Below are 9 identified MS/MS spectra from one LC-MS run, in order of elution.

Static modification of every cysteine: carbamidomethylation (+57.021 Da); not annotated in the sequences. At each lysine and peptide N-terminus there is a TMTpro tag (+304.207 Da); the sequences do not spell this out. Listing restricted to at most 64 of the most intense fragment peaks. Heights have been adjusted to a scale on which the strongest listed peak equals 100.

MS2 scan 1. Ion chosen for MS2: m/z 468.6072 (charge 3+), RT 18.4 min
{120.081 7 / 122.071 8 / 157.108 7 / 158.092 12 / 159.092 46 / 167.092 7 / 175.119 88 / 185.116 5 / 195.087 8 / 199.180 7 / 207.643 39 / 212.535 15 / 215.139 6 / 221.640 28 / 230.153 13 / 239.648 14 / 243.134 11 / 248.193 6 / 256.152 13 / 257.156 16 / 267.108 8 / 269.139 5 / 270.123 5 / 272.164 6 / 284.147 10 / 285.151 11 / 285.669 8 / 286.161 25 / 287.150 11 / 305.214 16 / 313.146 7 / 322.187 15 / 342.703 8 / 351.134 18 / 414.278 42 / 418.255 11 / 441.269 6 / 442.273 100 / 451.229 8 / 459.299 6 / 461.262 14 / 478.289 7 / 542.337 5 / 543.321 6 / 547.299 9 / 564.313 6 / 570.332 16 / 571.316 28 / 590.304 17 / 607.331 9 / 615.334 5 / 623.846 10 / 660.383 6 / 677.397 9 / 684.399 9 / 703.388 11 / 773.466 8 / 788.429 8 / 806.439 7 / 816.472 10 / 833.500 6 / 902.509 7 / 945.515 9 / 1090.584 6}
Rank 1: HELIEFRR, confident
Modifications: only the fixed ones; Mass error: -0.6 ppm; Bonds covered: 6 of 7; Organism: Rattus norvegicus
Ion assignments:
120.081	imm F
157.108	y1-18
158.092	y1-17
175.119	y1
215.139	internal EL-28
221.640	b1^2+
239.648	y3^2+
243.134	internal EL
286.161	b2^2+
305.214	cleaved tag
342.703	b3^2+
414.278	a1
442.273	b1
461.262	y3-17
478.289	y3
543.321	a2
571.316	b2
590.304	y4-17
607.331	y4
684.399	b3
703.388	y5-17
816.472	y6-17
833.500	y6
945.515	y7-17

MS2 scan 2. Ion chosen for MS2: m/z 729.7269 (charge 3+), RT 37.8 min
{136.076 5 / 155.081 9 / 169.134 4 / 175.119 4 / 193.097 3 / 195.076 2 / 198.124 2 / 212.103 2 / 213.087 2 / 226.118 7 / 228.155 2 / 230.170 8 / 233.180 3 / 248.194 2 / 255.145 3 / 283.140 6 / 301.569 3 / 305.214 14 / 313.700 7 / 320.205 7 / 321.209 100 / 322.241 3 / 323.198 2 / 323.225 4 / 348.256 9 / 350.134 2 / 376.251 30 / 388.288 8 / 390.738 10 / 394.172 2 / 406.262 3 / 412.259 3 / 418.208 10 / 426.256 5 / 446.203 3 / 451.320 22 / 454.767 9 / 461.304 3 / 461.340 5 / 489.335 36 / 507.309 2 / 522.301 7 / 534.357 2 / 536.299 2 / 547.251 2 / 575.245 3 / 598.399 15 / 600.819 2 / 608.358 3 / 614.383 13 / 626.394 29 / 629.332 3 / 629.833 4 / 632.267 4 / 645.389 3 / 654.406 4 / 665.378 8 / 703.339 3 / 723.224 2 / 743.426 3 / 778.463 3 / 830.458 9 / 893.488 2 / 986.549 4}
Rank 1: AIHPGAGYEGVSEYK at M+1, fairly confident
Modifications: only the fixed ones; Bonds covered: 13 of 14
Ion assignments:
136.076	imm Y
155.081	internal PG
226.118	internal PGA
283.140	internal PGAG
305.214	cleaved tag
313.700	b3^2+
348.256	a1
350.134	internal GYE
376.251	b1
390.738	b5^2+
426.256	b6^2+
446.203	internal PGAGY
451.320	y1
454.767	b7^2+
461.340	a2
489.335	b2
536.299	b8^2+
575.245	internal PGAGYE
598.399	a3
600.819	b9^2+
614.383	y2
626.394	b3
629.332	b10^2+
629.833	b10^2+ iso1
743.426	y3
830.458	y4
986.549	y6

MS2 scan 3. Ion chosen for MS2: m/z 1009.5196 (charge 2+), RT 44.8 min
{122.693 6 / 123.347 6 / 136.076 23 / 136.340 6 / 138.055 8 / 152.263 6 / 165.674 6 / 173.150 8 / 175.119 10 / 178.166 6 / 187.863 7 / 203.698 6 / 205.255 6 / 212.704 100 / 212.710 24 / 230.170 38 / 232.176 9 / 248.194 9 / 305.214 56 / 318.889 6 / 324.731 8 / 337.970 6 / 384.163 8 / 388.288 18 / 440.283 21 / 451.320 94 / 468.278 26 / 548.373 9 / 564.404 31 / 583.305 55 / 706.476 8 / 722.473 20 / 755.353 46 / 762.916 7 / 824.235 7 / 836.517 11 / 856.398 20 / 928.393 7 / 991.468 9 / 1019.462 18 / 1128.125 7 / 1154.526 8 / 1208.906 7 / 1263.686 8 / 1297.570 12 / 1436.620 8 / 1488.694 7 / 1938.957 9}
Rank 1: YDGDTYYNSALK, confident
Modifications: only the fixed ones; Mass error: -2.1 ppm; Bonds covered: 9 of 11; Organism: Rattus norvegicus
Ion assignments:
136.076	imm Y
305.214	cleaved tag
440.283	a1
451.320	y1
468.278	b1
564.404	y2
583.305	b2
722.473	y4
755.353	b4
836.517	y5
856.398	b5
991.468	a6
1019.462	b6
1263.686	y8
1436.620	b10-18

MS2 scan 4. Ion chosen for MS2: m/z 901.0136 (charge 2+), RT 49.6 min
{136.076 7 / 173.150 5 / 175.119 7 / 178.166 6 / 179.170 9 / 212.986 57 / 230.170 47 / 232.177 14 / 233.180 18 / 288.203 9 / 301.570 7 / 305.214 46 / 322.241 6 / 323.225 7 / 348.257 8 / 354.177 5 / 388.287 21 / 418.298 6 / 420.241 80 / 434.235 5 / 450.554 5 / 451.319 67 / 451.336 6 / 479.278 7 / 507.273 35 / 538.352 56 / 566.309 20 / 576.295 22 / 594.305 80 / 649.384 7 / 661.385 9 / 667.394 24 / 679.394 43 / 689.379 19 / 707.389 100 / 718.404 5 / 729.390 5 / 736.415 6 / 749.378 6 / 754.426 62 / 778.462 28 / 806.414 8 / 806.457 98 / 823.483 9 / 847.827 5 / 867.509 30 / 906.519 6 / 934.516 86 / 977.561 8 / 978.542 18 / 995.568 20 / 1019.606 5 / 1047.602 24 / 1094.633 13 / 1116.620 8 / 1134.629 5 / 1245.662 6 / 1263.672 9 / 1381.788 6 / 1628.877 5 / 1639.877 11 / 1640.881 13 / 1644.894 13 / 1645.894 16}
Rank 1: DSSLVQLSESK, confident
Modifications: only the fixed ones; Mass error: +0.0 ppm; Bonds covered: 10 of 10; Organism: Rattus norvegicus
Ion assignments:
305.214	cleaved tag
420.241	b1
451.319	y1
479.278	a2
507.273	b2
538.352	y2
566.309	a3
576.295	b3-18
594.305	b3
649.384	y3-18
667.394	y3
679.394	a4
689.379	b4-18
707.389	b4
736.415	y4-18
754.426	y4
778.462	a5
806.457	b5
867.509	y5
906.519	a6
934.516	b6
977.561	y6-18
978.542	y6-17
995.568	y6
1019.606	a7
1047.602	b7
1094.633	y7
1116.620	b8-18
1134.629	b8
1245.662	b9-18
1263.672	b9
1381.788	y10

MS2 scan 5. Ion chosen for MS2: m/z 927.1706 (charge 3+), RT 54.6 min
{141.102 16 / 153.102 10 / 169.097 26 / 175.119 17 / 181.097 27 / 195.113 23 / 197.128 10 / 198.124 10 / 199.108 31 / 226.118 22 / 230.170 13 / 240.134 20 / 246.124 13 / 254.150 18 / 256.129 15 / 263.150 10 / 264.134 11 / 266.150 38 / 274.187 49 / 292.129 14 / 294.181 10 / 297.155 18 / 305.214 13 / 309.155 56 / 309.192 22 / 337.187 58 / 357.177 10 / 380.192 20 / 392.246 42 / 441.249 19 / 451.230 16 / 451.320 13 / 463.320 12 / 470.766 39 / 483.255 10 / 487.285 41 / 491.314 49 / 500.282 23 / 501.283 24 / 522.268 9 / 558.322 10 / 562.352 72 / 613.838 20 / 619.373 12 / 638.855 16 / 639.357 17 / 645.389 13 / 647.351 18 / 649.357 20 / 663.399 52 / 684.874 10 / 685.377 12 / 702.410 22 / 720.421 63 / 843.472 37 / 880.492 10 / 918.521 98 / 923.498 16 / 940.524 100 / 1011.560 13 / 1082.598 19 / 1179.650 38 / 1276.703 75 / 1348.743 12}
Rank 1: SVATGPM[Oxidation]TPQAAAPPAAPPVFPEVR, fairly confident
Modifications: oxidation on M7; Mass error: +7.2 ppm; Bonds covered: 15 of 24; Organism: Rattus norvegicus
Ion assignments:
141.102	internal AP-28
169.097	internal AP
175.119	y1
181.097	internal TP-18
195.113	internal PP
197.128	internal PV
198.124	internal PQ-28
199.108	internal TP
226.118	internal PQ
240.134	internal AAP
256.129	internal TGP
266.150	internal APP
274.187	y2
294.181	internal PPV
297.155	internal PQA
305.214	cleaved tag
337.187	internal AAPP
392.246	b1
441.249	internal PPVF
463.320	a2
470.766	y8^2+
483.255	y4-17
491.314	b2
500.282	y4
562.352	b3
638.855	y12^2+
639.357	y12^2+ iso1
645.389	b4-18
647.351	y5
663.399	b4
702.410	b5-18
720.421	b5
843.472	y7
923.498	y8-17
940.524	y8
1011.560	y9
1082.598	y10
1179.650	y11
1276.703	y12

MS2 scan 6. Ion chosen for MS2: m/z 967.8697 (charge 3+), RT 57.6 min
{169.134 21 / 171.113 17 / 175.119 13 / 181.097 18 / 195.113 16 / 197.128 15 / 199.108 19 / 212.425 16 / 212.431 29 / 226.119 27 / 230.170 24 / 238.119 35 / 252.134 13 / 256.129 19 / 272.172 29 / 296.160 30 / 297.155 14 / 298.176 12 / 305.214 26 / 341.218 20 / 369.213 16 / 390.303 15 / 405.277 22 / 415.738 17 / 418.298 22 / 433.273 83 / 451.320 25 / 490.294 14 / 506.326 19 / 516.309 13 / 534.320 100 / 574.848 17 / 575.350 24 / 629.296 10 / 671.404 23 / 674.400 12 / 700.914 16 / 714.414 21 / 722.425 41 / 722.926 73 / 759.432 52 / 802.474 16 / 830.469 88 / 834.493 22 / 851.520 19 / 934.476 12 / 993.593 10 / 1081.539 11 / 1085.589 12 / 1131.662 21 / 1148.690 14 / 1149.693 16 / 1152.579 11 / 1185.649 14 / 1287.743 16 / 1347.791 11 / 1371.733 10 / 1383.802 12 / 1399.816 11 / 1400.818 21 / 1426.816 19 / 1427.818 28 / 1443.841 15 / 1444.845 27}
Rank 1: QTPQAPTGLMEPPTPVTPVVQRPR, fairly confident
Modifications: only the fixed ones; Mass error: +0.2 ppm; Bonds covered: 10 of 23; Organism: Rattus norvegicus
Ion assignments:
169.134	internal PV-28
171.113	internal GL
175.119	y1
181.097	internal TP-18
195.113	internal PP
197.128	internal PV
199.108	internal TP
226.119	internal PQ
238.119	internal PTG-18
256.129	internal PTG
272.172	y2
296.160	internal PPT
297.155	internal PQA
298.176	internal TPV
305.214	cleaved tag
369.213	internal PTGL
405.277	a1
433.273	b1
506.326	a2
516.309	b2-18
534.320	b2
574.848	y10^2+
575.350	y10^2+ iso1
629.296	internal PTGLME
722.425	y13^2+
759.432	b4
802.474	a5
830.469	b5
834.493	y7-17
851.520	y7
1085.589	b8
1131.662	y10-17
1148.690	y10
1149.693	y10 iso1
1426.816	y13-17
1427.818	y13-17 iso1
1443.841	y13
Likely interfering peptide: LCQNNFALGYK, charge 2, m/z 968.54; its peaks: y1 451.320, y3 671.404, b5 934.476, b6 1081.539, b7 1152.579

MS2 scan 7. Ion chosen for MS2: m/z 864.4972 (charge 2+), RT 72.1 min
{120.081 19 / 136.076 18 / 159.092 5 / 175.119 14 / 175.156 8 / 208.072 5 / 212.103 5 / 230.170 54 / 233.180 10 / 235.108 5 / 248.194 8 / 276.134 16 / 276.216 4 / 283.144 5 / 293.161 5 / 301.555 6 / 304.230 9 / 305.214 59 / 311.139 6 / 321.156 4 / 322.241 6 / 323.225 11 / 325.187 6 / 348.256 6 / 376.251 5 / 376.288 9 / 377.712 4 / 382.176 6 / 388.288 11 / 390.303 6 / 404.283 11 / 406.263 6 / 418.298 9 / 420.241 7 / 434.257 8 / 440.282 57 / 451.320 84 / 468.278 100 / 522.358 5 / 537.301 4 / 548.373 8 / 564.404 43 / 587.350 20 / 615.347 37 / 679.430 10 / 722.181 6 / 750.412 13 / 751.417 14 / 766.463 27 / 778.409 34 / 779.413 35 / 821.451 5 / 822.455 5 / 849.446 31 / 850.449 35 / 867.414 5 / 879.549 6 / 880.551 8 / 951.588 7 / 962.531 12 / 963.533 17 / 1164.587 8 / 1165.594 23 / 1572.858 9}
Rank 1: YFYAISDIK, confident
Modifications: only the fixed ones; Mass error: +0.4 ppm; Bonds covered: 8 of 8
Ion assignments:
120.081	imm F
136.076	imm Y
235.108	internal YA
283.144	internal FY-28
305.214	cleaved tag
311.139	internal FY
382.176	internal FYA
451.320	y1
468.278	b1
564.404	y2
587.350	a2
615.347	b2
679.430	y3
750.412	a3
766.463	y4
778.409	b3
779.413	b3 iso1
821.451	a4
849.446	b4
879.549	y5
962.531	b5
1164.587	b7

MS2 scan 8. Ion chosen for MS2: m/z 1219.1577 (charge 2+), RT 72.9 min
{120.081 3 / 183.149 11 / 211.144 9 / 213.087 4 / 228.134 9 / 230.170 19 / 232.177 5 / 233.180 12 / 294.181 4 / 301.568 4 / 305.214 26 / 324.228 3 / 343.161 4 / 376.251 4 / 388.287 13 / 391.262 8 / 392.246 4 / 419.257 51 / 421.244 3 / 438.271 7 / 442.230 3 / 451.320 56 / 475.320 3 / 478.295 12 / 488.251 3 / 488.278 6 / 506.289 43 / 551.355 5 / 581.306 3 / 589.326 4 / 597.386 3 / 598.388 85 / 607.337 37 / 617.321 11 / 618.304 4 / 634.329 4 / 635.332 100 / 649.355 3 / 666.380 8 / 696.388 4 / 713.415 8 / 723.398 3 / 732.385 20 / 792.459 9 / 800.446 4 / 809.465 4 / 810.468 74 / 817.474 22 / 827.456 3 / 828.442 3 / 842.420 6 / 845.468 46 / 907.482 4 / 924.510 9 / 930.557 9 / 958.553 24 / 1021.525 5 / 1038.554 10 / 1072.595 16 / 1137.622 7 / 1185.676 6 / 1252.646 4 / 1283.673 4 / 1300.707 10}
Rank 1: NSEPLINLDVNNPDFK, fairly confident
Modifications: only the fixed ones; Mass error: -5.6 ppm; Bonds covered: 15 of 15
Ion assignments:
120.081	imm F
183.149	internal PL-28
211.144	internal PL
213.087	internal PD
228.134	internal IN
305.214	cleaved tag
324.228	internal PLI
343.161	internal NLD
391.262	a1
419.257	b1
438.271	internal PLIN
442.230	internal NLDV
451.320	y1
478.295	a2
488.278	b2-18
506.289	b2
551.355	internal PLINL
598.388	y2
607.337	a3
617.321	b3-18
618.304	b3-17
635.332	b3
666.380	internal PLINLD
696.388	y3-17
713.415	y3
732.385	b4
792.459	y4-18
810.468	y4
817.474	a5
827.456	b5-18
828.442	b5-17
845.468	b5
907.482	y5-17
924.510	y5
930.557	a6
958.553	b6
1021.525	y6-17
1038.554	y6
1072.595	b7
1137.622	y7
1185.676	b8
1252.646	y8
1283.673	b9-17
1300.707	b9

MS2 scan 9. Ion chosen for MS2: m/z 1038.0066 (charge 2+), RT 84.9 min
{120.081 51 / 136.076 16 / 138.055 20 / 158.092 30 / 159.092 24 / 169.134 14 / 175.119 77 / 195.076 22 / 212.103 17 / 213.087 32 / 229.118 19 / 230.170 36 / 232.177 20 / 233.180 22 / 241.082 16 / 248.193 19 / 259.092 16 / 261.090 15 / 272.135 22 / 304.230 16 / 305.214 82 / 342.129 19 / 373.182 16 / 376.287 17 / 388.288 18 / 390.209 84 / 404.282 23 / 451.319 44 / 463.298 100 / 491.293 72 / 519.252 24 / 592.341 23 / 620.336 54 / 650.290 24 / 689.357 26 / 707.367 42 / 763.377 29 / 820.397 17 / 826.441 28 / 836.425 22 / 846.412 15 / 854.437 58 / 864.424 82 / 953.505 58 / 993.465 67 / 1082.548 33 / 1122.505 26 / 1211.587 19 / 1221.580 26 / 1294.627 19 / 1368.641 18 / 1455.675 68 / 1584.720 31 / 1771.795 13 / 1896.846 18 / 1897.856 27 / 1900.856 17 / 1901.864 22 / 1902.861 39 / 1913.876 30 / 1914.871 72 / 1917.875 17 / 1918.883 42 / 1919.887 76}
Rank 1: WESFVEETLMETNR, confident
Modifications: only the fixed ones; Mass error: -0.7 ppm; Bonds covered: 12 of 13; Organism: Rattus norvegicus
Ion assignments:
120.081	imm F
158.092	y1-17
159.092	imm W
175.119	y1
229.118	internal VE
241.082	internal EE-18
259.092	internal EE
261.090	internal ME
272.135	y2-17
305.214	cleaved tag
373.182	y3-17
390.209	y3
463.298	a1
491.293	b1
519.252	y4
592.341	a2
620.336	b2
650.290	y5
689.357	b3-18
707.367	b3
763.377	y6
826.441	a4
836.425	b4-18
846.412	y7-18
854.437	b4
864.424	y7
953.505	b5
993.465	y8
1082.548	b6
1122.505	y9
1211.587	b7
1221.580	y10
1294.627	b8-18
1368.641	y11
1455.675	y12
1584.720	y13

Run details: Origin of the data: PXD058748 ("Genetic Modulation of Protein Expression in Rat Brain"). Origin (species): Rattus norvegicus. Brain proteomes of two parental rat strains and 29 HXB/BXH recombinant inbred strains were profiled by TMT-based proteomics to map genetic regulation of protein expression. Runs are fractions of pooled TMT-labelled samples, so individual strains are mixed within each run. Sample details: material: whole brain. Peptides were produced with trypsin as the protease. The measurements used Orbitrap Fusion as the mass spectrometer and HCD for fragmentation.